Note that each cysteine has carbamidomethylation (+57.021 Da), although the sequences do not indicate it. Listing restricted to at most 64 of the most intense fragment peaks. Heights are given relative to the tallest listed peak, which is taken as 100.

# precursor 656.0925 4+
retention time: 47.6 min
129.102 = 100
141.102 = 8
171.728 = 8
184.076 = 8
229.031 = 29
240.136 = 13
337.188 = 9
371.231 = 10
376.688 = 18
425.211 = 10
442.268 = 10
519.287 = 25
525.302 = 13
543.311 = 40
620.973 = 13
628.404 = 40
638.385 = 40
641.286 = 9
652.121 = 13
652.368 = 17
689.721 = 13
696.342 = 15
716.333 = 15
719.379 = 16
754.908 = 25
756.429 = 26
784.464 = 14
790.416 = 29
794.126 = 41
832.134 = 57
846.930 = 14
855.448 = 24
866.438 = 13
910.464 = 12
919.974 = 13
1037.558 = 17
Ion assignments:
- 719.38: y11++
- 754.91: y12++
- 790.42: y13++
- 371.23: b3
- 442.27: b4
- 543.31: b5
- 784.46: b7
- 910.46: b16++
- 525.30: b5-H2O
- 638.39: b6-H2O
Proposed sequence: KLEATLQEEAAIQQEHREKELQ
Estimated confidence: 90%
Could also be: none
Modified residues: none; Formula: C111H185N33O40; Calculated mass: 2620.3457 Da; Matched intensity: 27%; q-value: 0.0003; Protein match: Mitochondrial proton/calcium exchanger protein (LETM1, O95202); Protein positions: 465-486; Precursor neutral mass: 2620.341 Da

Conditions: This one is from Homo sapiens. Recorded for this sample: material: frontal cortex; clinical group: Alzheimer's disease. The proteins had been digested by Lys-N. Fragment spectra were generated by HCD and measured on Orbitrap Eclipse.